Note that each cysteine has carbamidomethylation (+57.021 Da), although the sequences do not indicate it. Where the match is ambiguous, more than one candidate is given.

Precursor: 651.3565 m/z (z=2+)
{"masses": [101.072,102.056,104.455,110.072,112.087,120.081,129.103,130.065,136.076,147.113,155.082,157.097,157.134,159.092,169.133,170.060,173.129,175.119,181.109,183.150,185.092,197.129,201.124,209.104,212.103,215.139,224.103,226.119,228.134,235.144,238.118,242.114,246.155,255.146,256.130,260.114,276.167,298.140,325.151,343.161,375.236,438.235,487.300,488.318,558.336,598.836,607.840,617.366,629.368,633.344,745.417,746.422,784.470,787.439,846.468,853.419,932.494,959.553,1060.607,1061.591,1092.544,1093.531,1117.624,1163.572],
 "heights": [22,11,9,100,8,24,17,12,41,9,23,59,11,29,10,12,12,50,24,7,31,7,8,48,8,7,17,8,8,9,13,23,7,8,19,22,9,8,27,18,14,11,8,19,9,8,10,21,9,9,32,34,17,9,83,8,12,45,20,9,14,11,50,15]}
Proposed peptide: SPGTLTQEIVTR (prob. 99%)
Elemental formula: C55H96N16O20
Calculated mass: 1300.6987 Da
Error: -0.2 ppm
Intensity explained: 53%
Protein's organism: Bordetella bronchiseptica
Precursor neutral mass: 1300.698 Da
Stretches of unproven order: none
Matched peaks: immonium Q = 101.072 | immonium E = 102.056 | immonium R-NH3 = 112.087 | internal-PG = 155.082 | a2 = 157.097 | internal-VT-CO = 173.129 | y1 = 175.119 | b2 = 185.092 | internal-TL-H2O = 197.129 | internal-VT = 201.124 | internal-TL = 215.139 | b3-H2O = 224.103 | internal-PGT-H2O = 238.118 | b3 = 242.114 | internal-PGT = 256.130 | y2 = 276.167 | b4-H2O = 325.151 | b4 = 343.161 | y3 = 375.236 | b5-H2O = 438.235 | y4 = 488.318 | y11-H2O^2 = 598.836 | y11^2 = 607.840 | y5 = 617.366 | y6 = 745.417 | y7 = 846.468 | y8 = 959.553 | y9 = 1060.607 | y10 = 1117.624

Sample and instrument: Species sampled: Bordetella bronchiseptica. Sample conditions: material: cells; medium: Stainer-Scholte medium. The proteins underwent trypsin digestion. Instrument for these spectra: Q Exactive.